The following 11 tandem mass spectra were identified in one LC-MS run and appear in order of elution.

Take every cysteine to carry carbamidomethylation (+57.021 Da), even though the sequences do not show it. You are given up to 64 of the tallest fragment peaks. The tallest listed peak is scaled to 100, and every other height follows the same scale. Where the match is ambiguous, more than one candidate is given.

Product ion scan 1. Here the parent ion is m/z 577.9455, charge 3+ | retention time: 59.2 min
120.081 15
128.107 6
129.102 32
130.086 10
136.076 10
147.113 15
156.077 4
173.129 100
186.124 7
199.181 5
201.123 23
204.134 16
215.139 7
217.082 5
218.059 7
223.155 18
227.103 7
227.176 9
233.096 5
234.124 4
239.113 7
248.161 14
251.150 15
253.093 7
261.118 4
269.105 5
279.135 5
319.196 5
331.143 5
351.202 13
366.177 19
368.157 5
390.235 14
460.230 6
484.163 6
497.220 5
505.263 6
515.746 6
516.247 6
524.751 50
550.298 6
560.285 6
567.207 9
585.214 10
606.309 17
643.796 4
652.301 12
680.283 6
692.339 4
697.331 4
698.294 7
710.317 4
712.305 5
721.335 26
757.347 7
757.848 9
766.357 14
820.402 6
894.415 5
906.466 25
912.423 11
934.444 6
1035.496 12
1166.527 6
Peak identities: 147.113: y1 | 248.161: y2 | 319.196: y3 | 390.235: y4 | 505.263: y5 | 606.309: y6 | 721.335: y7 | 820.402: y8 | 934.444: y9 | 1035.496: y10 | 1166.527: y11 | 652.301: y12(2+) | 766.357: y14(2+) | 201.123: b2 | 697.331: b6 | 912.423: b8 | 129.102: y1-H2O | 130.086: y1-NH3 | 757.347: y14-H2O(2+) | 757.848: y14-NH3(2+) | 894.415: b8-H2O | 173.129: a2 | 217.082: int. DT | 233.096: int. MT | 253.093: int. DH | 269.105: int. HM | 366.177: int. IDH | 497.220: int. IDHM
Candidate sequences:
- TVIDHMTNVDTDAATK, probability 99%
Precursor mass error: +0.1 ppm
Bond coverage: 13 of 15
Protein match: DhaK domain-containing protein (NEMVEDRAFT_v1g83220, A7RJ92)
Residues: 86-101

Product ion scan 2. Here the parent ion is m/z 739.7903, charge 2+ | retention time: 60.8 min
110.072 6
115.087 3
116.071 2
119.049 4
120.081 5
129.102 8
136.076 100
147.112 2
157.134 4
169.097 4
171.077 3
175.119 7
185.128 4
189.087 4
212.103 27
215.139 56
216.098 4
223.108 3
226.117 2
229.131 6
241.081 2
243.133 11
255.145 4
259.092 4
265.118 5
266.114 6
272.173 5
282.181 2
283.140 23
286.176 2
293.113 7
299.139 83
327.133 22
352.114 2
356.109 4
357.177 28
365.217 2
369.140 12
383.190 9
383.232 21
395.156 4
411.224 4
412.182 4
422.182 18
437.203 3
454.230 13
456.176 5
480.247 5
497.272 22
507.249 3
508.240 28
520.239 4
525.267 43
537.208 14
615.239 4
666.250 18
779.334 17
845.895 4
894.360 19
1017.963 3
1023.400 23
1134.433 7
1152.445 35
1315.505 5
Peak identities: 175.119: y1 | 422.182: y3 | 537.208: y4 | 666.250: y5 | 779.334: y6 | 894.360: y7 | 1023.400: y8 | 1152.445: y9 | 1315.505: y10 | 327.133: b2 | 456.176: b3 | 1134.433: y9-H2O | 299.139: a2 | 215.139: int. LE-CO | 241.081: int. EE-H2O | 243.133: int. LE | 259.092: int. EE | 265.118: int. YE-CO | 293.113: int. YE | 136.076: Y immonium
Candidate sequences:
- YYEEDLEDSCR, probability 99%
Precursor mass error: -0.5 ppm
Bond coverage: 9 of 10
Protein match: AIG1-type G domain-containing protein (NEMVEDRAFT_v1g208361, A7S8D1)
Residues: 12-22

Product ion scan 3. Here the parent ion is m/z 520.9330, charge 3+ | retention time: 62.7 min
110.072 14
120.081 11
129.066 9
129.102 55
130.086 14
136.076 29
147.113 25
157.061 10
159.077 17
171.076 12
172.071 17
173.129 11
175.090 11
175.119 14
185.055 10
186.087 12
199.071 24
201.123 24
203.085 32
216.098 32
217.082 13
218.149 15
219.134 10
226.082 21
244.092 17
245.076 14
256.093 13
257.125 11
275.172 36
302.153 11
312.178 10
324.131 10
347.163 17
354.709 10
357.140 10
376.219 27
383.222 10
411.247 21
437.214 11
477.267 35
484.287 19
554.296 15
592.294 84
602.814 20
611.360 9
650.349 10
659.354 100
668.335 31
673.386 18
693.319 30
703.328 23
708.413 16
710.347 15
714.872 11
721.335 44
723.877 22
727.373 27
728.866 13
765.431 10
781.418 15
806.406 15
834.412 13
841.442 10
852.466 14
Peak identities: 147.113: y1 | 218.149: y2 | 275.172: y3 | 376.219: y4 | 477.267: y5 | 592.294: y6 | 721.335: y7 | 602.814: y11(2+) | 659.354: y12(2+) | 723.877: y13(2+) | 244.092: b2 | 727.373: b6 | 129.102: y1-H2O | 130.086: y1-NH3 | 201.123: y2-NH3 | 703.328: y7-H2O | 650.349: y12-H2O(2+) | 714.872: y13-H2O(2+) | 226.082: b2-H2O | 710.347: b6-NH3 | 216.098: a2 | 129.066: int. GA | 159.077: int. TG | 199.071: int. DT-H2O | 217.082: int. DT | 245.076: int. ED | 484.287: int. LRVD
Candidate sequences:
- NELRVDLEDTTGAK, probability 99%
Precursor mass error: -1.2 ppm
Bond coverage: 11 of 13
Protein match: Fibrinogen C-terminal domain-containing protein (NEMVEDRAFT_v1g123220, A7SLX6)
Residues: 59-72

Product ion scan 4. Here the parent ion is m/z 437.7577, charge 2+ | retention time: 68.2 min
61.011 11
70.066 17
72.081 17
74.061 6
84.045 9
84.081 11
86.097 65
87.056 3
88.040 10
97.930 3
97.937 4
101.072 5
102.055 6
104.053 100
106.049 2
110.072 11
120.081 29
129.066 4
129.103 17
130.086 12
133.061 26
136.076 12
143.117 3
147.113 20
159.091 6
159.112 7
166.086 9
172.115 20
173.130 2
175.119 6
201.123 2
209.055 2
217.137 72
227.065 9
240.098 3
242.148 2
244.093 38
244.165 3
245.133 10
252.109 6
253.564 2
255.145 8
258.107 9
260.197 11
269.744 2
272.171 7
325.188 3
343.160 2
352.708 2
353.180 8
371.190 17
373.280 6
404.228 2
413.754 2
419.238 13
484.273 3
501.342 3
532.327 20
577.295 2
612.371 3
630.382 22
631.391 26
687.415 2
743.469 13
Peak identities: 147.113: y1 | 260.197: y2 | 373.280: y3 | 501.342: y4 | 630.382: y5 | 743.469: y6 | 245.133: b2 | 129.103: y1-H2O | 130.086: y1-NH3 | 612.371: y5-H2O | 217.137: a2 | 240.098: int. EQ-H2O | 242.148: int. QI | 258.107: int. EQ | 353.180: int. LEQ-H2O | 371.190: int. LEQ | 84.045: E-H2O immonium | 84.081: K-NH3 immonium | 86.097: L/I immonium | 101.072: Q immonium | 102.055: E immonium | 104.053: M immonium
Candidate sequences:
- MLEQIIK, probability 99%
Precursor mass error: +1.7 ppm
Bond coverage: 6 of 6
Protein match: RNA helicase (NEMVEDRAFT_v1g167719, A7S8H2)
Residues: 209-215

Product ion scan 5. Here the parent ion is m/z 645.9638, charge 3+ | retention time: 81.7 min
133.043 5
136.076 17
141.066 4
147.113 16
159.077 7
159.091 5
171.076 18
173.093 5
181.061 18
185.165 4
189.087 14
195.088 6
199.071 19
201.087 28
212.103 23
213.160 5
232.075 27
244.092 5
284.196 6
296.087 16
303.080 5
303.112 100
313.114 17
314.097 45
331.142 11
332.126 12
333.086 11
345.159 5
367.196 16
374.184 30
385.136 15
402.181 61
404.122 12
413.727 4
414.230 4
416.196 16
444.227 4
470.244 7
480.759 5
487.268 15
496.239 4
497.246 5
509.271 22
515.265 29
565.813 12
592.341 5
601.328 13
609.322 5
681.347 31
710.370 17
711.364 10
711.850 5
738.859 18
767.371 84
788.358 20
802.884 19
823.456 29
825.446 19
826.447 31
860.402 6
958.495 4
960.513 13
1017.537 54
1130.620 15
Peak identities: 147.113: y1 | 367.196: y3 | 496.239: y4 | 609.322: y5 | 710.370: y6 | 823.456: y7 | 960.513: y8 | 480.759: y8(2+) | 1017.537: y9 | 509.271: y9(2+) | 1130.620: y10 | 565.813: y10(2+) | 601.328: y11(2+) | 681.347: y12(2+) | 738.859: y13(2+) | 767.371: y14(2+) | 802.884: y15(2+) | 860.402: y16(2+) | 199.071: b2-H2O | 314.097: b3-H2O | 385.136: b4-H2O | 189.087: a2 | 195.088: int. GH | 232.075: int. CA | 244.092: int. DAG | 333.086: int. GDC | 345.159: int. CAI | 402.181: int. CAIG | 404.122: int. AGDC | 133.043: C(cam) immonium | 136.076: Y immonium
Candidate sequences:
- ESDAGDCAIGHLTLEGYK, probability 99%
Precursor mass error: +0.8 ppm
Bond coverage: 15 of 17
Protein match: Acid phosphatase (NEMVEDRAFT_v1g239170, A7RLP2)
Residues: 107-124

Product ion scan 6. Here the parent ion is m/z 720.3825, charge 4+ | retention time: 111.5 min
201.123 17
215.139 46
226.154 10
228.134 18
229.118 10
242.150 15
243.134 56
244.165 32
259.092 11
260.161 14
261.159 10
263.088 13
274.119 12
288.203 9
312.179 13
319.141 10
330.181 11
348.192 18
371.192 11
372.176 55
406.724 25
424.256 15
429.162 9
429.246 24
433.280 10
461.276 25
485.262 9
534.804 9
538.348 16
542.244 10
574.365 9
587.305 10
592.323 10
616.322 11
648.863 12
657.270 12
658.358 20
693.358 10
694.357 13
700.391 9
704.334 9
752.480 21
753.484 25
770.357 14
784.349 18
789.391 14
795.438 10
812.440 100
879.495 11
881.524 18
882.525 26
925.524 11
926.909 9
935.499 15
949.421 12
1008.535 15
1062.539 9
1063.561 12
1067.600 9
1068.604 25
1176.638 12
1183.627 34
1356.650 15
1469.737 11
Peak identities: 616.322: y5 | 812.440: y7 | 406.724: y7(2+) | 925.524: y8 | 243.134: b2 | 372.176: b3 | 485.262: b4 | 215.139: a2 | 429.162: int. PSDE | 542.244: int. PSDEI | 657.270: int. PSDEID
Candidate sequences:
- IEEIPSDEIDLKTDEILIPVAHFNK, probability 90%
Precursor mass error: -0.1 ppm
Bond coverage: 6 of 24
Protein match: Ubiquitin carboxyl-terminal hydrolase 7 (NEMVEDRAFT_v1g172482, A7SNG8)
Residues: 950-974

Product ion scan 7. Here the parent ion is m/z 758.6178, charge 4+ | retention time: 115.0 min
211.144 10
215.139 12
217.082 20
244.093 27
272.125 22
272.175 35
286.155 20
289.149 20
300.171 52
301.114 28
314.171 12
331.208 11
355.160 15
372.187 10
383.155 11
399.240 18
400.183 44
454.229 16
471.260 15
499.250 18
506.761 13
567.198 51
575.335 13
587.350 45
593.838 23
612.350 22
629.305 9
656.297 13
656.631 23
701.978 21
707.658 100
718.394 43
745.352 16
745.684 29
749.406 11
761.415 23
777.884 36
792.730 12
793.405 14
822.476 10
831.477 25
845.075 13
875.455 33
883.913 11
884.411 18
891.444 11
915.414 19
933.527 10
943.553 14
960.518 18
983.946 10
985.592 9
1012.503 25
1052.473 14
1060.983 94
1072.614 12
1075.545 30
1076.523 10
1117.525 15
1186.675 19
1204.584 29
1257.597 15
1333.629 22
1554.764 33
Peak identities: 331.208: y3 | 575.335: y5 | 761.415: y6 | 875.455: y7 | 1012.503: y8 | 506.761: y8(2+) | 1257.597: y10 | 629.305: y10(2+) | 1554.764: y13 | 777.884: y13(2+) | 915.414: y15(2+) | 983.946: y16(2+) | 656.297: y16(3+) | 1060.983: y18(2+) | 707.658: y18(3+) | 1117.525: y19(2+) | 745.352: y19(3+) | 845.075: y21(3+) | 272.125: b3 | 400.183: b4 | 499.250: b5 | 1052.473: y18-NH3(2+) | 383.155: b4-NH3 | 372.187: a4 | 211.144: int. IP | 244.093: int. DQ | 272.175: int. WL-CO | 286.155: int. VW | 300.171: int. WL | 301.114: int. GDQ | 399.240: int. VWL | 567.198: int. PGHCD | 656.631: y16(3+) isotope | 745.684: y19(3+) isotope
Candidate sequences:
- VGDQVWLIPGHCDPTVNMHNWMLGVR, probability 99%
Precursor mass error: +0.2 ppm
Bond coverage: 14 of 25
Protein match: D-serine dehydratase-like domain-containing protein (NEMVEDRAFT_v1g216488, A7SRW6)
Residues: 247-272

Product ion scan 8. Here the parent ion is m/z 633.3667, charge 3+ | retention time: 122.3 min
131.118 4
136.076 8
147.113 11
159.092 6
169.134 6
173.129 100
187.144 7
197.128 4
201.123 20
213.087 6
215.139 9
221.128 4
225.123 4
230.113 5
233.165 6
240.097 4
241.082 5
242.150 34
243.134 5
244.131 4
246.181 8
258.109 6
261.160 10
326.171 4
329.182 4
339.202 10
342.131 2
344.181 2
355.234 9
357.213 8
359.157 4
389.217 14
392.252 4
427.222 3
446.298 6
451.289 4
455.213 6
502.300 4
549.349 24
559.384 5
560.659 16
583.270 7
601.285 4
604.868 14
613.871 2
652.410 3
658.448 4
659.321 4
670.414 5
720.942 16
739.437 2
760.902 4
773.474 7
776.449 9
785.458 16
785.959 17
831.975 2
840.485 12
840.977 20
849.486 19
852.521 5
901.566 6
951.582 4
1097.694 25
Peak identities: 147.113: y1 | 246.181: y2 | 446.298: y4 | 559.384: y5 | 658.448: y6 | 773.474: y7 | 901.566: y8 | 451.289: y8(2+) | 1097.694: y10 | 549.349: y10(2+) | 613.871: y11(2+) | 670.414: y12(2+) | 720.942: y13(2+) | 785.458: y14(2+) | 849.486: y15(2+) | 201.123: b2 | 329.182: b3 | 215.139: y4-NH3(2+) | 604.868: y11-H2O(2+) | 776.449: y14-H2O(2+) | 840.485: y15-H2O(2+) | 840.977: y15-NH3(2+) | 173.129: a2 | 169.134: int. PV-CO | 197.128: int. PV | 225.123: int. LE-H2O | 230.113: int. QE-CO | 240.097: int. QE-H2O | 242.150: int. LQ | 243.134: int. LE | 244.131: int. KD | 258.109: int. QE | 326.171: int. EPV | 344.181: int. ETL | 359.157: int. QET | 785.959: y14(2+) isotope
Candidate sequences:
- SLQETLEPVKDVLSLVK, probability 99%
Precursor mass error: +0.6 ppm
Bond coverage: 13 of 16
Protein match: Mab-21-like HhH/H2TH-like domain-containing protein (NEMVEDRAFT_v1g199927, A7RP02)
Residues: 569-585

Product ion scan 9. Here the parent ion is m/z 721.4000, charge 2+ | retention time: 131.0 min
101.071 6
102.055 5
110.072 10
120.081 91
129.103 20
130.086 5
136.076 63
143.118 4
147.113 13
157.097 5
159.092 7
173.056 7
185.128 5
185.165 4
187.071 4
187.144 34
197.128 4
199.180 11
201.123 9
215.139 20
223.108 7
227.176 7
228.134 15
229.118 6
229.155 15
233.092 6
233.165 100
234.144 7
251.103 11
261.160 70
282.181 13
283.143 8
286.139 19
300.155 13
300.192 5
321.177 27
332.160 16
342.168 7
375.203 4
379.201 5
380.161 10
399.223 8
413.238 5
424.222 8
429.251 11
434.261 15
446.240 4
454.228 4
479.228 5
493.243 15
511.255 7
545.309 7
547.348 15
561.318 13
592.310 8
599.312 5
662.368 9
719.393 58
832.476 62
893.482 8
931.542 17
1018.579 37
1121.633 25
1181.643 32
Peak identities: 147.113: y1 | 234.144: y2 | 321.177: y3 | 434.261: y4 | 547.348: y5 | 662.368: y6 | 719.393: y7 | 832.476: y8 | 931.542: y9 | 1018.579: y10 | 1181.643: y11 | 261.160: b2 | 424.222: b3 | 511.255: b4 | 1121.633: b10 | 129.103: y1-H2O | 130.086: y1-NH3 | 493.243: b4-H2O | 592.310: b5-H2O | 233.165: a2 | 173.056: int. GD | 199.180: int. LL-CO | 201.123: int. LS | 223.108: int. YS-CO | 227.176: int. LL | 229.118: int. DL | 233.092: int. YS-H2O | 251.103: int. YS | 282.181: int. SVI-H2O | 286.139: int. IGD | 300.192: int. SVI | 399.223: int. IGDL | 120.081: F immonium | 136.076: Y immonium
Candidate sequences:
- LFYSVIGDLLSSK, probability 99%
Precursor mass error: -0.7 ppm
Bond coverage: 11 of 12
Protein match: E3 UFM1-protein ligase 1 homolog (v1g184952, A7S2N8)
Residues: 218-230

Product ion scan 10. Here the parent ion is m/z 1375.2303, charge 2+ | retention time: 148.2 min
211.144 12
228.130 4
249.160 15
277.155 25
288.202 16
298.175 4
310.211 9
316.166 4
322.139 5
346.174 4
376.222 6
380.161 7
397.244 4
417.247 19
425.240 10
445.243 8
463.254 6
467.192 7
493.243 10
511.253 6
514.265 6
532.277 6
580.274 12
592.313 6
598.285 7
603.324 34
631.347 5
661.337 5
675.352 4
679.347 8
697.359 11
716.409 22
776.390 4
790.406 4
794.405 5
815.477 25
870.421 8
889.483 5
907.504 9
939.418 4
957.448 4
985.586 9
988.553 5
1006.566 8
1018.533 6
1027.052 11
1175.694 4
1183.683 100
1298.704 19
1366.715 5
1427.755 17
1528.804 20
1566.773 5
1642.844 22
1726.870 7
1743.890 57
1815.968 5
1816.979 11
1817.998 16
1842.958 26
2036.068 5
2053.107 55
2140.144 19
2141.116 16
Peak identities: 288.202: y2 | 417.247: y3 | 603.324: y4 | 716.409: y5 | 815.477: y6 | 985.586: y8 | 1183.683: y10 | 1298.704: y11 | 1427.755: y12 | 1528.804: y13 | 1642.844: y14 | 1743.890: y15 | 1842.958: y16 | 2053.107: y18 | 1027.052: y18(2+) | 2140.144: y19 | 277.155: b2 | 376.222: b3 | 463.254: b4 | 697.359: b6 | 794.405: b7 | 907.504: b8 | 1006.566: b9 | 1566.773: b14 | 1726.870: y15-NH3 | 2036.068: y18-NH3 | 1018.533: y18-NH3(2+) | 445.243: b4-H2O | 592.313: b5-H2O | 679.347: b6-H2O | 776.390: b7-H2O | 889.483: b8-H2O | 988.553: b9-H2O | 249.160: a2 | 1366.715: precursor-NH3(2+) | 211.144: int. PI | 298.175: int. SPI | 310.211: int. PIV | 322.139: int. SFS | 397.244: int. SPIV
Candidate sequences:
- YLVSFSPIVTNTEDPTGIVIWEIR, probability 99%
Precursor mass error: +3.1 ppm
Bond coverage: 19 of 23
Protein match: RRM domain-containing protein (NEMVEDRAFT_v1g113484, A7SCN6)
Residues: 221-244

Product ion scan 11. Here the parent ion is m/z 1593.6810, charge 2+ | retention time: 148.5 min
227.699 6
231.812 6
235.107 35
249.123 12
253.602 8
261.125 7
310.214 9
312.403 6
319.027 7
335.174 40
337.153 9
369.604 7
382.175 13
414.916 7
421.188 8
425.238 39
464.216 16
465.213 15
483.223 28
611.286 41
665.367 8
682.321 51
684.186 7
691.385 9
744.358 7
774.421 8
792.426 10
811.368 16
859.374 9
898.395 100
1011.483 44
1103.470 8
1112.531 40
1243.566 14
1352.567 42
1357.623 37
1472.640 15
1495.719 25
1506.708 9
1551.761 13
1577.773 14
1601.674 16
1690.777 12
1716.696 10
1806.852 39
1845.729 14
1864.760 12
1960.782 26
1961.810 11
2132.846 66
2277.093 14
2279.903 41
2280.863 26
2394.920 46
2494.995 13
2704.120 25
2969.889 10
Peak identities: 335.174: y3 | 464.216: y4 | 611.286: y5 | 682.321: y6 | 811.368: y7 | 898.395: y8 | 1011.483: y9 | 1112.531: y10 | 1243.566: y11 | 1357.623: y12 | 1472.640: y13 | 1601.674: y14 | 1716.696: y15 | 1845.729: y16 | 1960.782: y17 | 2132.846: y19 | 2279.903: y20 | 2394.920: y21 | 2704.120: y24 | 1352.567: y24(2+) | 235.107: b2 | 382.175: b3 | 483.223: b4 | 792.426: b7 | 261.125: y2-NH3 | 465.213: b4-H2O | 774.421: b7-H2O | 249.123: int. FT | 310.214: int. PLV | 425.238: int. PLVD
Candidate sequences:
- YAFTPLVDFGDDEDEDNMTLSEAFEGMK, probability 99%
Precursor mass error: +3.3 ppm
Bond coverage: 21 of 27
Protein match: GOST seven transmembrane domain-containing protein (NEMVEDRAFT_v1g165271, A7S1F2)
Residues: 240-267

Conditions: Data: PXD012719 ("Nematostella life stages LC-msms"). The sample analysed here came from Nematostella vectensis. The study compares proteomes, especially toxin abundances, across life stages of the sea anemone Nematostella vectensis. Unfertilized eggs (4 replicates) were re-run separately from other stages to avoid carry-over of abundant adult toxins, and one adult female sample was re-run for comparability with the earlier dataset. Proteins were cut into peptides with trypsin. Instrument: Q Exactive; fragmentation: HCD.